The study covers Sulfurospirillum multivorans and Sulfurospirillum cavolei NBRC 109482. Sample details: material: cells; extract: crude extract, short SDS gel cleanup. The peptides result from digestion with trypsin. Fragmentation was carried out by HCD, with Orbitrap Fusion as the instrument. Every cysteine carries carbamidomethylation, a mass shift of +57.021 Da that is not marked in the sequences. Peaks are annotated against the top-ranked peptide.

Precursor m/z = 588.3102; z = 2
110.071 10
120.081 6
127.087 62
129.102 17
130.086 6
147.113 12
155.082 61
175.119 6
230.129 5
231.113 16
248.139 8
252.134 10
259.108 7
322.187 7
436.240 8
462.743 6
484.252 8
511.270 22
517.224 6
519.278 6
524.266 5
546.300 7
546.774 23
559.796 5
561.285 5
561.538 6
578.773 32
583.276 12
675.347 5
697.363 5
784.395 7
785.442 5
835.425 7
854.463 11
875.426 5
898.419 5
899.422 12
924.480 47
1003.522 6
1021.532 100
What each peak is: 110.071 is immonium H, 127.087 is a2, 129.102 is y1-H2O, 130.086 is y1-NH3, 147.113 is y1, 155.082 is b2, 252.134 is b3, 322.187 is int(IHA), 462.743 is y8²⁺, 484.252 is y4, 511.270 is y9²⁺, 559.796 is y10²⁺, 675.347 is int(PPETIH), 924.480 is y8, 1003.522 is y9-H2O, 1021.532 is y9
Interpretation: GPPPETIHAEK
ID confidence: 0.90
Mods: none
Precursor error: +6.5 ppm
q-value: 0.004
Specificity: one end was not made by the enzyme
Stretches of unproven order: P4-I7, H8-E10